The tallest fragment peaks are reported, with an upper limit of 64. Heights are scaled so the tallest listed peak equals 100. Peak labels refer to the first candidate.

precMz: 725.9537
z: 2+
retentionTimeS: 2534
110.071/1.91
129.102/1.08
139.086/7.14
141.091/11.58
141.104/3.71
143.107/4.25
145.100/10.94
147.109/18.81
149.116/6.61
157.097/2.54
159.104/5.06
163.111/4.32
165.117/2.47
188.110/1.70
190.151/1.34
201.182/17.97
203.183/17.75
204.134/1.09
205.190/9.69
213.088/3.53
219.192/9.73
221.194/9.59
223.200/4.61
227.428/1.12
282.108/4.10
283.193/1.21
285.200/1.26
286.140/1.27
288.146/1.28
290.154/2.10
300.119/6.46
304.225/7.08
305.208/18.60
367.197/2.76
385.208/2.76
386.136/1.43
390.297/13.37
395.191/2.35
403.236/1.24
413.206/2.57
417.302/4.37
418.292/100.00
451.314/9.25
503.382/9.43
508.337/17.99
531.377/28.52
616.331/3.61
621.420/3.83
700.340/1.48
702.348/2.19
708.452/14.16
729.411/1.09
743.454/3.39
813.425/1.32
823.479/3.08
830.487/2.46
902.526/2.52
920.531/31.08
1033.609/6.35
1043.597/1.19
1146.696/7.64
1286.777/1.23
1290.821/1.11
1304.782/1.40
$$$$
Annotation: 451.314 (y1) | 508.337 (y2) | 621.420 (y3) | 708.452 (y4) | 823.479 (y5) | 920.531 (y6) | 1033.609 (y7) | 418.292 (b1) | 531.377 (b2) | 743.454 (b4) | 830.487 (b5) | 403.236 (y5-18^2+) | 902.526 (y6-18) | 390.297 (a1) | 503.382 (a2) | 213.088 (internal-PD) | 282.108 (internal-PDS-18) | 300.119 (internal-PDS) | 305.208 (intact tag)
Suggested sequence: (itraq8)-LIPDSIGK(itraq8) [confident, 99%]
Modified residues: an iTRAQ 8-plex tag on the N-terminus and an iTRAQ 8-plex tag on K8
Chemical formula: C52[13C]14H115N15[15N]2O18
Theoretical neutral mass: 1449.9016 Da
Matched intensity: 57%
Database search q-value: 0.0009
Precursor neutral mass: 1449.893 Da

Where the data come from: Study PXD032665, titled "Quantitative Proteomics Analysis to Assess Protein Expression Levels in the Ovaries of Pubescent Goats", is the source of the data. The sample was prepared from Capra hircus. Proteolysis was carried out with trypsin. The measurements were made on Q Exactive HF.